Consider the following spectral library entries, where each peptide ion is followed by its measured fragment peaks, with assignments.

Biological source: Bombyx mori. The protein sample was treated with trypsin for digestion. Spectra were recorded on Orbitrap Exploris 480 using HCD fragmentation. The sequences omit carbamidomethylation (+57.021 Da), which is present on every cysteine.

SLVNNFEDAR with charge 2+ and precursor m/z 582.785
173.129 = 999 [a2],
865.382 = 676 [y7],
201.124 = 611 [b2],
246.156 = 455 [y2],
964.451 = 377 [y8],
136.076 = 369,
186.088 = 340,
833.490 = 314,
751.339 = 262 [y6],
129.103 = 254,
175.120 = 219 [y1],
147.113 = 214,
564.248 = 211,
637.296 = 175 [y5],
275.122 = 171,
143.118 = 155,
337.141 = 149,
336.139 = 142,
848.354 = 142 [y7-NH3],
490.228 = 129 [y4],
169.061 = 116,
816.439 = 115,
130.087 = 109,
361.185 = 102 [y3],
233.129 = 97,
245.129 = 91,
335.136 = 89,
435.225 = 89,
303.116 = 88,
129.066 = 85,
947.426 = 80 [y8-NH3],
736.432 = 80,
980.563 = 79,
172.072 = 77,
217.135 = 76,
227.120 = 74,
158.093 = 67 [y1-NH3],
417.250 = 67,
214.119 = 67 [int VN],
876.348 = 67,
304.154 = 66,
903.474 = 60,
171.113 = 60,
162.092 = 59,
261.124 = 57,
247.128 = 56,
734.313 = 55 [y6-NH3],
169.097 = 54,
262.143 = 54,
229.094 = 53 [int NN],
696.347 = 51,
975.422 = 50,
565.315 = 50,
815.455 = 49,
204.136 = 48,
559.297 = 47,
300.194 = 42 [b3],
589.368 = 42,
993.502 = 41,
284.163 = 40,
141.103 = 39,
288.134 = 38,
294.182 = 38,
128.107 = 37,
203.119 = 37,
831.320 = 37,
240.100 = 37,
193.098 = 37,
186.124 = 36 [int VN-CO],
490.780 = 35,
159.093 = 34,
185.166 = 34,
446.205 = 34,
234.129 = 33,
251.124 = 33,
311.136 = 32,
843.415 = 31,
338.177 = 31,
197.093 = 31,
648.349 = 30,
687.383 = 30,
246.181 = 29,
293.132 = 29,
436.220 = 29,
152.035 = 28,
189.124 = 28,
531.294 = 28,
391.193 = 28,
328.163 = 27 [int VNN],
291.117 = 27,
411.249 = 26,
283.142 = 26,
226.119 = 26,
261.159 = 26,
847.410 = 25,
839.386 = 25,
155.118 = 24,
199.181 = 24,
719.385 = 24,
413.182 = 24
Certainty: 99%